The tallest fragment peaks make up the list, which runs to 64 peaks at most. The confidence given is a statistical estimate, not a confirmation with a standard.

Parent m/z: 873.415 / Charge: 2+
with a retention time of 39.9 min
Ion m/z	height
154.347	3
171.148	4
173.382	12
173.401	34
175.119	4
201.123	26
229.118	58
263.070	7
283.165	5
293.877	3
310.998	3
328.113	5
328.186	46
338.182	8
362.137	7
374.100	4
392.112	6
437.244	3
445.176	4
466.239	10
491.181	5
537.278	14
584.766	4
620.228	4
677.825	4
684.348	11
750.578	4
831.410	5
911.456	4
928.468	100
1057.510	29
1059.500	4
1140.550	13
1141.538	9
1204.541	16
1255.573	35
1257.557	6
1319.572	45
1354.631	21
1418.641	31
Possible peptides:
  DLVVDM[Oxidation]EPFFAQYR - very high
Formula: C80H116N18O24S
Matched intensity: 78%
Taxon: Ferrimicrobium acidiphilum
Stretches of unproven order: D1-L2
Labelled peaks: 175.119 is y1, 201.123 is a2, 229.118 is b2, 263.070 is internal DM[Oxidation], 328.186 is b3, 338.182 is y2, 362.137 is internal VDM[Oxidation], 374.100 is internal DM[Oxidation]E-H2O, 392.112 is internal DM[Oxidation]E, 466.239 is y3, 491.181 is internal VDM[Oxidation]E, 537.278 is y4, 684.348 is y5, 831.410 is y6, 928.468 is y7, 1057.510 is y8, 1140.550 is y9-CH4SO, 1204.541 is y9, 1255.573 is y10-CH4SO, 1319.572 is y10, 1418.641 is y11

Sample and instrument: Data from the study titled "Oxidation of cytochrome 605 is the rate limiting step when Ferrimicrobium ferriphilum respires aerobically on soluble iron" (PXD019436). Organism: Ferrimicrobium acidiphilum DSM 19497. Sample conditions: run type: fraction series; strain: DSM 19497; material: cells; fraction: basic reverse phase fraction 09. The proteins had been digested by trypsin. Spectra from Orbitrap Fusion, fragmentation method HCD.